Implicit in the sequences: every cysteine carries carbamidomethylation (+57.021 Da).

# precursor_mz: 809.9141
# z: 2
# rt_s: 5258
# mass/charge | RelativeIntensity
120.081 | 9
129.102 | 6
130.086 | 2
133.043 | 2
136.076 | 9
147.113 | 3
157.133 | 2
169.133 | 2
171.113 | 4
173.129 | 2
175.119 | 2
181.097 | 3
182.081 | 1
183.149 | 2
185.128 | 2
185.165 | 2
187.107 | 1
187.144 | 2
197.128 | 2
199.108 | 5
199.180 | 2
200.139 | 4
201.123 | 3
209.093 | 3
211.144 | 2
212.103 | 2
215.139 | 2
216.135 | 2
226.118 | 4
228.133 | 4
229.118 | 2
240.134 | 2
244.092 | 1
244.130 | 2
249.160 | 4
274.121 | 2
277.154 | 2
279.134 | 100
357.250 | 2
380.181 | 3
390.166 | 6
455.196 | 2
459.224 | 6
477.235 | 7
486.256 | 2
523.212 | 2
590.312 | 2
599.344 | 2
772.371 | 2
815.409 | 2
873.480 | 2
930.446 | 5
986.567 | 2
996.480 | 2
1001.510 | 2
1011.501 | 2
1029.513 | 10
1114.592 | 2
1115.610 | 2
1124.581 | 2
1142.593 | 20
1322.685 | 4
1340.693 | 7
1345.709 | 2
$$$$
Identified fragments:
ion	m/z
y1+ +Y	182.08
y2+ +P	279.13
y3+ +T	380.18
y4+ +P	477.24
y5+ +L	590.31
b4+	486.26
b5+ +L	599.34
b7+ +TD	815.41
b8+ +D	930.45
b9+ +V	1029.51
b10+ +L	1142.59
b12+ +PT	1340.69
y4-H2O+	459.22
b2-H2O+	240.13
b9-H2O+	1011.50
b10-H2O+	1124.58
b12-H2O+	1322.69
a9+	1001.51
a10+	1114.59
int(PT-CO)	171.11
int(PT-H2O)	181.10
int(LP-CO)	183.15
int(LT-CO)	187.14
int(LT-H2O)	197.13
int(PT)	199.11
int(LD-CO)	201.12
int(LP)	211.14
int(LT)	215.14
int(LD)	229.12
imm(Y)	136.08
Shortlist:
1. KELDLTDDVLPTPY 99%
Explained intensity: 70%
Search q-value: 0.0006
Taxon: Giardia intestinalis
Specificity: one end was not made by the enzyme

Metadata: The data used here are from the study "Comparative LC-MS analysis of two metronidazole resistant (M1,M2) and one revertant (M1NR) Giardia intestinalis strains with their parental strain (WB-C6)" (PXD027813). The biological source of the sample is Giardia lamblia ATCC 50803. Sample conditions: material: trophozoite cells; medium: TYI-S-33; strain: WB-C6; genotype: parental, metronidazole sensitive. The sample was digested using trypsin. Instrument = Q Exactive Plus; fragmentation = HCD.